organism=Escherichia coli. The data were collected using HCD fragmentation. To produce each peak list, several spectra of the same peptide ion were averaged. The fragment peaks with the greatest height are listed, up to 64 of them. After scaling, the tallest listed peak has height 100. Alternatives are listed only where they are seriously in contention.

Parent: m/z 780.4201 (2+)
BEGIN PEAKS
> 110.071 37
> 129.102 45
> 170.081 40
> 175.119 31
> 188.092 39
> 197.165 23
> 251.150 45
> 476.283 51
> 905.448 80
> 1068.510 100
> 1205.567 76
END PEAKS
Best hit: KLIHYWQDTLSR
Probability correct: 0.90
Calculated monoisotopic mass: 1558.8256 Da
Intensity explained: 74%
Bond coverage: 5 of 11
Protein: CsgBAC operon transcriptional regulatory protein (csgD, P52106)
Protein positions: 66-77
Species: Escherichia coli
Fragment assignments:
1068.510  y8
905.448  y7
1205.567  y9
476.283  y4
251.150  internal IH
110.071  imm(H)
175.119  y1